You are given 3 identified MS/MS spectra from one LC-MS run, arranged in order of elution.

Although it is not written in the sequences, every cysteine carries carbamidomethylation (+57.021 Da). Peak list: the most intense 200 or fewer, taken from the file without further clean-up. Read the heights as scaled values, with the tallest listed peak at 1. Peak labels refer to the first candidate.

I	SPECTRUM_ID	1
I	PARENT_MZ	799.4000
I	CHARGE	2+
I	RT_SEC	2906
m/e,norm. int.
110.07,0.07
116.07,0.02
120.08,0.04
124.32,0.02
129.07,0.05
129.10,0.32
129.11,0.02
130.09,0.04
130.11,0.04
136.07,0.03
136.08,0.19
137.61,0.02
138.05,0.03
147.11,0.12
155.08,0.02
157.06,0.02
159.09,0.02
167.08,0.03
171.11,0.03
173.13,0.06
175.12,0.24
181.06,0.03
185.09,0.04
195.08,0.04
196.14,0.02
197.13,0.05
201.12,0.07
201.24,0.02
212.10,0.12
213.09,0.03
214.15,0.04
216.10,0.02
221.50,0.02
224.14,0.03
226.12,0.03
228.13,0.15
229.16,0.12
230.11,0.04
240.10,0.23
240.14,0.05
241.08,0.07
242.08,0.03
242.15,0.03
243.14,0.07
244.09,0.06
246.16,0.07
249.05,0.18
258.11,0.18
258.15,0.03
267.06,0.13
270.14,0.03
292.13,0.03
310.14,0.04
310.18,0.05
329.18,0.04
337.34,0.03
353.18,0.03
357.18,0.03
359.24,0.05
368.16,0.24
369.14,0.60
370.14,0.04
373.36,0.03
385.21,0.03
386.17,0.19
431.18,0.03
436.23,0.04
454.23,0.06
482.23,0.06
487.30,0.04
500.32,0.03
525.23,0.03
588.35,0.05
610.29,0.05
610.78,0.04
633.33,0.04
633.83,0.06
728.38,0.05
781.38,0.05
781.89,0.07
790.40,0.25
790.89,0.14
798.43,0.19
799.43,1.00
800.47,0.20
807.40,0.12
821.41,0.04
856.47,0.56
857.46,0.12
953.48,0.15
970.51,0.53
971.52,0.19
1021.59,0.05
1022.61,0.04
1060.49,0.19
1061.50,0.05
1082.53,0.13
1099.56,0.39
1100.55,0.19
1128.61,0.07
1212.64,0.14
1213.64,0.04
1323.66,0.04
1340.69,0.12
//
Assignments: 155.08 internal GP, 175.12 y1, 212.10 internal PN, 214.15 internal QL-CO, 230.11 a2, 240.10 b2-H2O, 241.08 b2-NH3, 242.15 internal QL, 243.14 internal LE, 244.09 internal EN, 246.16 y2, 258.11 b2, 357.18 internal LEN, 359.24 y3, 368.16 b3-H2O, 369.14 b3-NH3, 370.14 b3-NH3 iso1, 386.17 b3, 482.23 b4-NH3, 487.30 y4, 588.35 y5, 610.29 b5-H2O, 790.40 precursor-H2O(2+), 856.47 y8, 953.48 y9-NH3, 970.51 y9, 971.52 y9 iso1, 1082.53 y10-NH3, 1099.56 y10, 1100.55 y10 iso1, 1212.64 y11, 1213.64 y11 iso1, 1323.66 y12-NH3, 1340.69 y12
Assignment: QEQLENGPNTQLAR 99%
Modifications: none | Precursor mass error: -0.1 ppm | Source protein: Ribosome-binding protein 1 (RRBP1, Q9P2E9)

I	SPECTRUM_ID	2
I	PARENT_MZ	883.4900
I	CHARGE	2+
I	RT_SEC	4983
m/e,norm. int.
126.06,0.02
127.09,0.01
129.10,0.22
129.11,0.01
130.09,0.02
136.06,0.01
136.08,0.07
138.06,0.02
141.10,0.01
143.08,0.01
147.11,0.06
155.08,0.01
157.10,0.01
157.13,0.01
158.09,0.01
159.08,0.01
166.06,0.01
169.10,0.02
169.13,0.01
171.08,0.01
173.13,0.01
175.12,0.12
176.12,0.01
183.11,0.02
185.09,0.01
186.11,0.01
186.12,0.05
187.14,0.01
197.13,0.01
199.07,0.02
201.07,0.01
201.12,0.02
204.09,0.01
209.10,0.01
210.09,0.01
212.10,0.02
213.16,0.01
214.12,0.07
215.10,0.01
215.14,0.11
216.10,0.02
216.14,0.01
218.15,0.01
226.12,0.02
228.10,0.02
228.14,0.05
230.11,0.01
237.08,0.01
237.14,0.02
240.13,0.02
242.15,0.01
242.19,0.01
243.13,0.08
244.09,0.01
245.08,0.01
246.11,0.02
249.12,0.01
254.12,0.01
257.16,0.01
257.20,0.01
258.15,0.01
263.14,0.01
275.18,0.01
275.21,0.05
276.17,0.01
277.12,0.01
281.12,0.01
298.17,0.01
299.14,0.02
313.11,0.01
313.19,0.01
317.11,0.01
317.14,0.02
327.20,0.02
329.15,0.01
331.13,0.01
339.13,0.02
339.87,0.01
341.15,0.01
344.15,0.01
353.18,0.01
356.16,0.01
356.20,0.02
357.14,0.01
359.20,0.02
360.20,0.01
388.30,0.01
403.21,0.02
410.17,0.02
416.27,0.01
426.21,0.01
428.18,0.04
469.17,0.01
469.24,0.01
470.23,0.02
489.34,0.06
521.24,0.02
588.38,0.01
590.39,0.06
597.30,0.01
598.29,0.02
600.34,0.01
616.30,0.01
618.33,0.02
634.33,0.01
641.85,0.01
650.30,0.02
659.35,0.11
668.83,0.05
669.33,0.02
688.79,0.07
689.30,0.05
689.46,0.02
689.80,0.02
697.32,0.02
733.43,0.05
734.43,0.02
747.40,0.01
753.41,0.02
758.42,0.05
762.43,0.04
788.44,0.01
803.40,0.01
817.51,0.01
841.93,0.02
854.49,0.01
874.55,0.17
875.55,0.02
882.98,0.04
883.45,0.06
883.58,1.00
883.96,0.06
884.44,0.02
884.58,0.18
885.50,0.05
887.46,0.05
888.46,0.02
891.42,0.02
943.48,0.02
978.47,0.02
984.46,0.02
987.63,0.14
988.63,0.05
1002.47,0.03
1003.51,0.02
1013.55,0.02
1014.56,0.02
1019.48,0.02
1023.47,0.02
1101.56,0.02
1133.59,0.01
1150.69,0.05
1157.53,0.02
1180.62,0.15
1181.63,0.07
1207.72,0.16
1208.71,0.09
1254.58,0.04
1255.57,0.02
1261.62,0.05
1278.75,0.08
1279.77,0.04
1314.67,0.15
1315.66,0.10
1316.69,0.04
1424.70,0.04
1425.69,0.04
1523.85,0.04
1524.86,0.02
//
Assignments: 129.10 y1-H2O, 130.09 y1-NH3, 136.08 imm. Y, 147.11 y1, 212.10 internal GTA-H2O, 215.14 a2, 228.10 internal SGT-H2O, 230.11 internal GTA, 243.13 b2, 246.11 internal SGT, 257.20 y2-H2O, 275.21 y2, 388.30 y3, 470.23 b5-H2O, 489.34 y4, 590.39 y5, 598.29 b7-H2O, 616.30 b7, 689.46 y6, 762.43 y15(2+), 817.51 y7, 874.55 y8, 875.55 y8 iso1, 987.63 y9, 988.63 y9 iso1, 1150.69 y10, 1207.72 y11, 1278.75 y12, 1523.85 y15, 1524.86 y15 iso1
Assignment: IESGTAGYLGQVTTIKK 99%
Modifications: none | Precursor mass error: +1.9 ppm | Source protein: SUMO-activating enzyme subunit 2 (UBA2, Q9UBT2)

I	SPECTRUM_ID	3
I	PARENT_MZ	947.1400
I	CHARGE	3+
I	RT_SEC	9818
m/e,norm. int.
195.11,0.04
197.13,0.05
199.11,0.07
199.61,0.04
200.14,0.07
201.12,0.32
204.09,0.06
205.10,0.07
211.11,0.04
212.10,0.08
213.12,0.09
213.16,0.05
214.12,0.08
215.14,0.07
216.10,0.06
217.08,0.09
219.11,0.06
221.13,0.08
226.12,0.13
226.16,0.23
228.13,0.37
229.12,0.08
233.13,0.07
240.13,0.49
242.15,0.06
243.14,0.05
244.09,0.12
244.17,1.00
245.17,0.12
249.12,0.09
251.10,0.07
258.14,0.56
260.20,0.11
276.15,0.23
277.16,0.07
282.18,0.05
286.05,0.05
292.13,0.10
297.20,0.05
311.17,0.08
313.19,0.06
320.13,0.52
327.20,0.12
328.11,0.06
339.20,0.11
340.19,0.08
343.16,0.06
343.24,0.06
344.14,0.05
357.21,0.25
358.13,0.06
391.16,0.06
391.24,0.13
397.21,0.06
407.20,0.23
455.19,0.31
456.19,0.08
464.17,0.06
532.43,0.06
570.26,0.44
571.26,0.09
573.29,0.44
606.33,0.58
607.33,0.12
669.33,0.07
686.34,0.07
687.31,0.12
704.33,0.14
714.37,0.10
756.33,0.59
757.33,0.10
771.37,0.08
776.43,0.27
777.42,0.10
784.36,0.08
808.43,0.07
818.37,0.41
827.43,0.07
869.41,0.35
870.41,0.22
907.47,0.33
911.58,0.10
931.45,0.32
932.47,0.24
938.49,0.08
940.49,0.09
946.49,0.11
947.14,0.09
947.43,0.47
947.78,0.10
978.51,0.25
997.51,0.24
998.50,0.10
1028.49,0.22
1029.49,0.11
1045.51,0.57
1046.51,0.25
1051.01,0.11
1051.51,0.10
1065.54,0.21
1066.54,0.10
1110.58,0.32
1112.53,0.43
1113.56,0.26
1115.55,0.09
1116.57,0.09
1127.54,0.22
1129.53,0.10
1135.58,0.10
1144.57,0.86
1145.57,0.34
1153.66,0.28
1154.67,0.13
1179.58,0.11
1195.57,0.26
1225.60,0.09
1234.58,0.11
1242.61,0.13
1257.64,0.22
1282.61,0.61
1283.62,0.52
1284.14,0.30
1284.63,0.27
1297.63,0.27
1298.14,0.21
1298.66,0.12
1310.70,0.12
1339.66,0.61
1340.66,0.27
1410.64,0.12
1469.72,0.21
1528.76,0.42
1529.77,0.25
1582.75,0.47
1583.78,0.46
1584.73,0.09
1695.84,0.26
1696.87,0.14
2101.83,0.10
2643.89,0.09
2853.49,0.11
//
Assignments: 200.14 internal NL-CO, 201.12 internal VT, 211.11 internal EV-H2O, 213.16 internal VI, 214.12 internal NV, 216.10 internal NE-CO, 217.08 internal TD, 228.13 internal NL, 229.12 internal EV, 240.13 b2-H2O, 244.09 internal NE, 258.14 b2, 276.15 y2, 277.16 y2 iso1, 327.20 internal LNV, 339.20 b3-H2O, 340.19 b3-NH3, 343.16 internal GGID, 357.21 b3, 407.20 y3, 570.26 y4, 571.26 y4 iso1, 573.29 b5, 686.34 b12(2+), 687.31 b6-NH3, 704.33 b6, 756.33 y6, 757.33 y6 iso1, 818.37 b7, 869.41 y7, 870.41 y7 iso1, 931.45 b8, 947.14 precursor(3+), 997.51 y8, 1028.49 b9-NH3, 1029.49 b9-NH3 iso1, 1045.51 b9, 1046.51 b9 iso1, 1112.53 y9, 1116.57 a10, 1127.54 b10-NH3, 1135.58 b21(2+), 1144.57 b10, 1145.57 b10 iso1, 1225.60 y10, 1257.64 b11, 1282.61 y11, 1283.62 y11 iso1, 1284.63 y11 iso2, 1339.66 y12, 1582.75 y14, 1695.84 y15
Assignment: KEVTDMNLNVINEGGIDKLGEYMEK 99%
Modifications: none | Precursor mass error: +7.1 ppm | Source protein: Protein Niban 2 (NIBAN2, Q96TA1)

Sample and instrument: The origin of the sample is Homo sapiens. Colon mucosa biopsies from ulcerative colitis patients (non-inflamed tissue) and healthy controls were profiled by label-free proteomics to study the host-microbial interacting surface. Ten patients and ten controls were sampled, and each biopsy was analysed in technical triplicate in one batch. Sample details: material: colon mucosa biopsy (sigmoid); clinical group: ulcerative colitis (non-inflamed tissue); method: nanoLC C18, Q Exactive Plus, positive DDA, label-free. Fragmented by HCD.